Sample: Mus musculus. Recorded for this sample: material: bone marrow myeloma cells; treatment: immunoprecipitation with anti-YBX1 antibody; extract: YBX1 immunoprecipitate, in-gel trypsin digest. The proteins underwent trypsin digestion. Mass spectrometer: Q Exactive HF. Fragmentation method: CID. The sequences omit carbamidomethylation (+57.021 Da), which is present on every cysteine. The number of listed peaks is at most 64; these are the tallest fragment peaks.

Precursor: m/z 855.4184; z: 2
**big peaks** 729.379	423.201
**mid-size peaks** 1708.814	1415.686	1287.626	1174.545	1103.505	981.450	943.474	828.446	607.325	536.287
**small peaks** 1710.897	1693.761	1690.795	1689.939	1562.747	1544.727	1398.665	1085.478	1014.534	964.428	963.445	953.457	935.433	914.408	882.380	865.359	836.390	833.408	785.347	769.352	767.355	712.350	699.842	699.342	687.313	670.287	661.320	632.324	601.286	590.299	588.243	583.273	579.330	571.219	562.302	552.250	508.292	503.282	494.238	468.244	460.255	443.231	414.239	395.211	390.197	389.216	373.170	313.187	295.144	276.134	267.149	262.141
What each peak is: 262.141 (y2) | 267.149 (a2) | 276.134 (internal FQ) | 295.144 (b2) | 313.187 (internal QLA) | 373.170 (y3-17) | 389.216 (internal FQL) | 390.197 (y3) | 395.211 (a3) | 423.201 (b3) | 460.255 (internal FQLA) | 468.244 (internal PELQ) | 503.282 (y4) | 508.292 (a4) | 536.287 (b4) | 552.250 (y9^2) | 579.330 (a5) | 583.273 (internal PELQD) | 590.299 (b5-17) | 607.325 (b5) | 632.324 (y5) | 699.342 (y12-18^2) | 699.842 (y12-18^2 isotope) | 712.350 (y6-17) | 729.379 (y6) | 767.355 (b6) | 828.446 (y7) | 865.359 (b7-17) | 882.380 (b7) | 943.474 (y8) | 953.457 (a8) | 963.445 (b8-18) | 964.428 (b8-17) | 981.450 (b8) | 1103.505 (y9) | 1174.545 (y10) | 1287.626 (y11) | 1398.665 (y12-17) | 1415.686 (y12) | 1562.747 (y13)
Rank 1: FFQLACDVPELQDK
Confidence: near certain
Alternatives: none
Chemical formula: C77H116N18O24S
Precursor error: +5.4 ppm
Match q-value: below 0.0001
Neutral mass: 1708.822 Da